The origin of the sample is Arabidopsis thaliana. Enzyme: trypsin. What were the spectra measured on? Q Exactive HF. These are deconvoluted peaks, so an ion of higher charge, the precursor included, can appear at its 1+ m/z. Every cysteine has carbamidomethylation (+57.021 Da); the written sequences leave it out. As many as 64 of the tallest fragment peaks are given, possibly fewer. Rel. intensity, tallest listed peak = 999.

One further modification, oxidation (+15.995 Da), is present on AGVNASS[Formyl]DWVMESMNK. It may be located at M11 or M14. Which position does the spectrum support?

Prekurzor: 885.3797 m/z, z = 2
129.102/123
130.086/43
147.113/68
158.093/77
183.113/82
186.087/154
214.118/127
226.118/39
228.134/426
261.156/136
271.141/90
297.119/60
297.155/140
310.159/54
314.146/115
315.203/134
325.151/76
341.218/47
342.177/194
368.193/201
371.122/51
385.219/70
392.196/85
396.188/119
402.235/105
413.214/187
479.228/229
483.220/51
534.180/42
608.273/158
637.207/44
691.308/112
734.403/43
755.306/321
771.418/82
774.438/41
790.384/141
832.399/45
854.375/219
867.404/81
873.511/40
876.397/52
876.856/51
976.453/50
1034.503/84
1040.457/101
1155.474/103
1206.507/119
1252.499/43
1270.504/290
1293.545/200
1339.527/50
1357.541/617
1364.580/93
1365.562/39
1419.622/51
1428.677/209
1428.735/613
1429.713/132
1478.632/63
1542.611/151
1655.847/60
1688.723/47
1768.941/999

Putting the modification on M11 matches y3 at 392.196, y4 at 479.228 and y5 at 608.273; putting it on M14 does not. Result: site M11, AGVNASS[Formyl]DWVM[Oxidation]ESMNK.

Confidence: 0.90
Marked peaks: y11 = 1357.541, b3 = 228.134, y6 = 755.306, y10 = 1270.504, y4 = 479.228, y7 = 854.375, y11-CH4SO = 1293.545, b4 = 342.177, b5 = 413.214, y5 = 608.273, internal-NA = 186.087, y13 = 1542.611, y2 = 261.156, internal-VN = 214.118, y1-H2O = 129.102, b5-NH3 = 396.188, y10-CH4SO = 1206.507, y6-CH4SO = 691.308, y9 = 1155.474, y8 = 1040.457, y12-CH4SO = 1364.580, internal-GVN = 271.141, y3 = 392.196, internal-NA-CO = 158.093, b4-NH3 = 325.151, a5 = 385.219, y1 = 147.113, b6-NH3 = 483.220, parent-NH3^2+ = 876.856, y8-CH4SO = 976.453, y11-H2O = 1339.527, y1-NH3 = 130.086, y10-H2O = 1252.499